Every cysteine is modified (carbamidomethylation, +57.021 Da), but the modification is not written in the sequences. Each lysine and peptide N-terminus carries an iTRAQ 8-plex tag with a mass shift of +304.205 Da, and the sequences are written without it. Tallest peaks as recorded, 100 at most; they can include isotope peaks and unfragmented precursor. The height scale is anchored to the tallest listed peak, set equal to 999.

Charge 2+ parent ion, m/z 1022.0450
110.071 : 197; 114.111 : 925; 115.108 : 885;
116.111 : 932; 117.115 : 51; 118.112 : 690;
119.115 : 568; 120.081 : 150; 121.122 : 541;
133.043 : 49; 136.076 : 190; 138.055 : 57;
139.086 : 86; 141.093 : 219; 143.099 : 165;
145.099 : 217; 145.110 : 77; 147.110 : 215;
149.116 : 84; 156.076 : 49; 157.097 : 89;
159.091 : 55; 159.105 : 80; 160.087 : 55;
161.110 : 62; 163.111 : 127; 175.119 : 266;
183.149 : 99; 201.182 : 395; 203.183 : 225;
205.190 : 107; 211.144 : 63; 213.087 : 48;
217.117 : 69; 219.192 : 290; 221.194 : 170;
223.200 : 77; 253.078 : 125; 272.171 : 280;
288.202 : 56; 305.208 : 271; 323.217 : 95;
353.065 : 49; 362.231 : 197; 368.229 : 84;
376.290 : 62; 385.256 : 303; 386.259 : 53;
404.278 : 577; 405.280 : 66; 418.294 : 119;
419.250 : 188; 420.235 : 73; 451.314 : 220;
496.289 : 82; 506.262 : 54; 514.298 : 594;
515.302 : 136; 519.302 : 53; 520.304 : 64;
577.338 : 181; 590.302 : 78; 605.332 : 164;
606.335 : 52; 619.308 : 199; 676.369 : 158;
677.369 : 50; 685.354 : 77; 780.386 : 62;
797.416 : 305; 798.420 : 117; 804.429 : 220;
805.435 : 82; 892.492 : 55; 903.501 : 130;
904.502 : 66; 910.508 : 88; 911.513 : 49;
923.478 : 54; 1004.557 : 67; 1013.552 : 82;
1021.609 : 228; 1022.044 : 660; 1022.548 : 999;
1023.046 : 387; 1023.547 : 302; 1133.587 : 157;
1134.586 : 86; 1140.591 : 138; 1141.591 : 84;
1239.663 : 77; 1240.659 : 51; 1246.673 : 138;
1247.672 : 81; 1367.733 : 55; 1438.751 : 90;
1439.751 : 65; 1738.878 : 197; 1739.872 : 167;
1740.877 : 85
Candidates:
#1 GGWAQVTEIPADEPLR 99%
PTMs: only the fixed ones
Molecular formula: C84[13C]7H143N24[15N]O28
Precursor mass error: +0.7 ppm
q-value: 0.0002
Source protein: Projectin (C7M84_009913, A0A423T5T3)
Location: 291-306
Precursor neutral mass: 2042.075 Da
Stretches of unproven order: P10-D12
Assigned peaks: 175.119 y1 | 288.202 y2 | 385.256 y3 | 514.298 y4 | 797.416 y7 | 910.508 y8 | 1140.591 y10 | 1239.663 y11 | 1367.733 y12 | 1438.751 y13 | 362.231 b1 | 419.250 b2 | 605.332 b3 | 676.369 b4 | 804.429 b5 | 903.501 b6 | 1004.557 b7 | 1133.587 b8 | 1246.673 b9 | 368.229 y3-NH3 | 496.289 y4-H2O | 780.386 y7-NH3 | 892.492 y8-H2O | 1738.878 b14-NH3 | 577.338 a3 | 1022.044 precursor 2+ | 159.091 imm(W) | 114.111 reporter | 115.108 reporter | 116.111 reporter | 117.115 reporter | 118.112 reporter | 119.115 reporter | 121.122 reporter | 386.259 y3 13C | 515.302 y4 13C | 606.335 b3 13C | 677.369 b4 13C | 798.420 y7 13C | 805.435 b5 13C | 904.502 b6 13C | 911.513 y8 13C | 1022.548 precursor 2+ 13C | 1023.046 precursor 2+ 13C2 | 1023.547 precursor 2+ 13C3 | 1134.586 b8 13C | 1141.591 y10 13C | 1240.659 y11 13C | 1247.672 b9 13C | 1439.751 y13 13C | 1739.872 b14-NH3 13C | 1740.877 b14-NH3 13C2

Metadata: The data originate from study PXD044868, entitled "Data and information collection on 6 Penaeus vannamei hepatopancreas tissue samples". The sample was sourced from Penaeus vannamei. Experimental condition: material: hepatopancreas; treatment: white spot syndrome virus infection; time: 12 h post infection. The digest was prepared with trypsin. The data come from Q Exactive HF.